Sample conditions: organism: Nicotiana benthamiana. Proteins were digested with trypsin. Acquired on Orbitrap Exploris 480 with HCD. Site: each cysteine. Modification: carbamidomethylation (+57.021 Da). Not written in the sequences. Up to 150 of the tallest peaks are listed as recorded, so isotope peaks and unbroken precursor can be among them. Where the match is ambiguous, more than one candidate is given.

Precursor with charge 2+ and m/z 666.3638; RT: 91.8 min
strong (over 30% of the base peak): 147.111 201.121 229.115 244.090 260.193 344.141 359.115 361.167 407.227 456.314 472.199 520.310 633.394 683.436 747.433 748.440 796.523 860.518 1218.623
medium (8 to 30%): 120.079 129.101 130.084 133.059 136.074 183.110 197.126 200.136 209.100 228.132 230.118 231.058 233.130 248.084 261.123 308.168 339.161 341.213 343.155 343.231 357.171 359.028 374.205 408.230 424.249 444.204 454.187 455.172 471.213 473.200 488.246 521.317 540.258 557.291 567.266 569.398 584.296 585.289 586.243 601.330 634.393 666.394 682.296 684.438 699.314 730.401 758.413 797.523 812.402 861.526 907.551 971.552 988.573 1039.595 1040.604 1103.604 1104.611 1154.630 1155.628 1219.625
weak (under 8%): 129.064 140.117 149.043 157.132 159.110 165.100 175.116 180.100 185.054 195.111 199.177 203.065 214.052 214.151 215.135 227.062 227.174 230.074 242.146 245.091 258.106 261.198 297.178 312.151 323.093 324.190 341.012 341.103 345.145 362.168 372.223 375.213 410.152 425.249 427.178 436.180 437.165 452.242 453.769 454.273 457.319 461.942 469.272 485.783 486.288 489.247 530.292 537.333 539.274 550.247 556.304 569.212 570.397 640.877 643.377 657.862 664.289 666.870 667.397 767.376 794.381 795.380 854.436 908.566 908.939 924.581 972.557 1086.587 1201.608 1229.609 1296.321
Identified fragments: y1-H2O 129.101, y1-NH3 130.084, y1 147.111, int II-CO 199.177, int LN-CO 200.136, a2 201.121, int DD-CO 203.065, int QL-CO 214.151, int II 227.174, int LN 228.132, b2 229.115, b2 isotope 230.118, int DD 231.058, int IM(+15.99)-CO 233.130, int QL 242.146, int DQ 244.090, int DQ isotope 245.091, y2 260.193, int IM(+15.99) 261.123, y2 isotope 261.198, int LNI 341.213, y3-CH4SO 343.231, b3 344.141, b3 isotope 345.145, int DQL 357.171, int DDQ 359.115, int IIM(+15.99) 374.205, y3 407.227, y3 isotope 408.230, a4 444.204, b4-H2O 454.187, b4-NH3 455.172, y4-CH4SO 456.314, y4-CH4SO isotope 457.319, int QLNI 469.272, int DQLN 471.213, b4 472.199, b4 isotope 473.200, int NIIM(+15.99) 488.246, int NIIM(+15.99) isotope 489.247, y4 520.310, y4 isotope 521.317, b5-H2O 567.266, y5-CH4SO 569.398, y5-CH4SO isotope 570.397, y5 633.394, y5 isotope 634.393, b6-NH3 682.296, y6-CH4SO 683.436, y6-CH4SO isotope 684.438, y6-NH3 730.401, y6 747.433, y6 isotope 748.440, b7-NH3 795.380, y7-CH4SO 796.523, y7-CH4SO isotope 797.523, b7 812.402, y7 860.518, y7 isotope 861.526, y8-CH4SO 924.581, y8-NH3 971.552, y8-NH3 isotope 972.557, y8 988.573, y9 1103.604, y9 isotope 1104.611, y10-CH4SO 1154.630, y10-CH4SO isotope 1155.628, y10-NH3 1201.608, y10 1218.623, y10 isotope 1219.625
Rank 1: IDDQLNIIM(+15.99)IK - almost certain
Modified residues: oxidation on M9
Molecular formula: C58H102N14O19S
Mass error: -2.7 ppm
Bond coverage: 10 of 10
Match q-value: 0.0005
Residues the ladder does not order: none